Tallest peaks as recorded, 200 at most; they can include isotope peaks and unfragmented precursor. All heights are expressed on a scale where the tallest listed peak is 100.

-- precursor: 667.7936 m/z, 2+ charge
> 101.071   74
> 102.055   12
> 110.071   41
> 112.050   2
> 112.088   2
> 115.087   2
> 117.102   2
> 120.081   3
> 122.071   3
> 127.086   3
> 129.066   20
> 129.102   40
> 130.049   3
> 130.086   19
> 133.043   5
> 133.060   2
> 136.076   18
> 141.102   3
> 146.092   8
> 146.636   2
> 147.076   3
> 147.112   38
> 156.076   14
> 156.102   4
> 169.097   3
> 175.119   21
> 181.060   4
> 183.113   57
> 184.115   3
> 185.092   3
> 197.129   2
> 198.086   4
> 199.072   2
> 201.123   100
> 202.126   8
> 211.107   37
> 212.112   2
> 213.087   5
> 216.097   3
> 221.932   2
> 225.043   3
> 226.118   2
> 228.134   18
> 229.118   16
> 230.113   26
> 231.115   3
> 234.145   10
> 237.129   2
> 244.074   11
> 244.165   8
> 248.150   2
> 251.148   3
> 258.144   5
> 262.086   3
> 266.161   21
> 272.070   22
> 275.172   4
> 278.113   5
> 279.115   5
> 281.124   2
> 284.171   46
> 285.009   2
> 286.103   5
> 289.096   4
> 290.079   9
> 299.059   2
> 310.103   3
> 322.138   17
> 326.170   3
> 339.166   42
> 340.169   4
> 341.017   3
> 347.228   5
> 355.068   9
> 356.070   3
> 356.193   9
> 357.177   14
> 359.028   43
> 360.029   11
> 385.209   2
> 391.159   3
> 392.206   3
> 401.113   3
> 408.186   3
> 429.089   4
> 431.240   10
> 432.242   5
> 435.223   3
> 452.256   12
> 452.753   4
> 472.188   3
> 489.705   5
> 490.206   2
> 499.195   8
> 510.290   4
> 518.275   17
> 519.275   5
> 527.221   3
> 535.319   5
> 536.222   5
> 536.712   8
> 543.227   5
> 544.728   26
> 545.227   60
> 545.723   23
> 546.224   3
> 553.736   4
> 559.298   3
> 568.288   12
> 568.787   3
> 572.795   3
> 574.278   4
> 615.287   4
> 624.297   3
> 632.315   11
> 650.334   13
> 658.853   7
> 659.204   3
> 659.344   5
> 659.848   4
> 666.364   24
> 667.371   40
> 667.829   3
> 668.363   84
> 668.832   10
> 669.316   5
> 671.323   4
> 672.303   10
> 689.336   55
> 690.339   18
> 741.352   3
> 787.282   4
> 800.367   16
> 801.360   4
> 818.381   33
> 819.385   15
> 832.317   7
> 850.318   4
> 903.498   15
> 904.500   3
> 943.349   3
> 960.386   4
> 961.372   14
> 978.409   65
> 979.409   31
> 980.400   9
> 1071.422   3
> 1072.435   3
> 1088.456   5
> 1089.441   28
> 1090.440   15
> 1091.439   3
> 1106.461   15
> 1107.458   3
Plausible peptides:
- EVQC[Carbamidomethyl]EGNSFHK (99%)
Chemical formula: C55H83N17O20S; Calculated mass: 1333.5721 Da; Mass error: +0.4 ppm; Explained intensity: 58%; From protein: Cysteine and glycine-rich protein 1 (CSRP1, P21291); Residues: 22-32; Protein's organism: Homo sapiens; Order taken from the database: E1-V2
Peak annotations: 147.11 y1 | 284.17 y2 | 431.24 y3 | 518.28 y4 | 632.32 y5 | 689.34 y6 | 818.38 y7 | 978.41 y8 | 489.71 y8(2+) | 1106.46 y9 | 553.74 y9(2+) | 229.12 b2 | 357.18 b3 | 129.10 y1-H2O | 130.09 y1-NH3 | 266.16 y2-H2O | 615.29 y5-NH3 | 671.32 y6-H2O | 672.30 y6-NH3 | 800.37 y7-H2O | 801.36 y7-NH3 | 960.39 y8-H2O | 961.37 y8-NH3 | 1088.46 y9-H2O | 1089.44 y9-NH3 | 544.73 y9-H2O(2+) | 545.23 y9-NH3(2+) | 211.11 b2-H2O | 339.17 b3-H2O | 499.20 b4-H2O | 102.06 a1 | 201.12 a2 | 228.13 int VQ | 262.09 int C[Carbamidomethyl]E-CO | 272.07 int C[Carbamidomethyl]E-H2O | 289.10 int QC[Carbamidomethyl] | 290.08 int C[Carbamidomethyl]E | 101.07 immonium Q | 110.07 immonium H | 120.08 immonium F | 133.04 immonium C(cam) | 202.13 a2 isotope | 212.11 b2-H2O isotope | 340.17 b3-H2O isotope | 432.24 y3 isotope | 490.21 y8(2+) isotope | 519.28 y4 isotope | 690.34 y6 isotope | 819.39 y7 isotope | 979.41 y8 isotope | 1090.44 y9-NH3 isotope | 1091.44 y9-NH3 2nd isotope | 1107.46 y9 isotope

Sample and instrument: Source organism: Homo sapiens. Sample details: run type: fraction series; strain: MHCC97H; material: cells; health: hepatocellular carcinoma; method: Q Exactive, data-dependent LC-MS/MS. Precursors were fragmented using HCD.